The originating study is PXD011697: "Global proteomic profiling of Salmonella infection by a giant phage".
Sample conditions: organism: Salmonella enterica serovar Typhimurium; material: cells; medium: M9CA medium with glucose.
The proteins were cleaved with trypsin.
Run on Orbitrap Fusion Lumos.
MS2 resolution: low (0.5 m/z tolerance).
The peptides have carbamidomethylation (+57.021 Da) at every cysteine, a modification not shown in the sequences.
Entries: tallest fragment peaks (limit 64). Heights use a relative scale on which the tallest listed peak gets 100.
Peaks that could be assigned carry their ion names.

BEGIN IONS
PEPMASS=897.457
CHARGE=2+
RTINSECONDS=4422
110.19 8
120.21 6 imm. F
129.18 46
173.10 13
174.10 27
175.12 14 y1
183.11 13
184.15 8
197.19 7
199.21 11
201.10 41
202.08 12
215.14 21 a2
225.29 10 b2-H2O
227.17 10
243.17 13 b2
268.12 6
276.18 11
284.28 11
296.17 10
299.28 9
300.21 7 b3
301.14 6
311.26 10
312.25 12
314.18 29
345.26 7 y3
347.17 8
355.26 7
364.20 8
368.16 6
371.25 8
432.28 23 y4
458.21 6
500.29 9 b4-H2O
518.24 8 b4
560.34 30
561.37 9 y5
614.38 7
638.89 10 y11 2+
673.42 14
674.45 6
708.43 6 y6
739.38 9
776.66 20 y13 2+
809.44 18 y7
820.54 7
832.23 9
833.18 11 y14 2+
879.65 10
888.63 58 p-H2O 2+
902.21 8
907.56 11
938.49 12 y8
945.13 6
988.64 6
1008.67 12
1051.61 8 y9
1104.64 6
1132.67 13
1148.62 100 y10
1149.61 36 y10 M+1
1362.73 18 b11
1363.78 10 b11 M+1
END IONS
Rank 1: ELGW[Dioxidation]KPLETFESGIR, probability 0.90
Elemental formula: C81H124N20O26
Theoretical neutral mass: 1792.8996 Da
Intensity explained: 47%
Precursor neutral mass: 1792.899 Da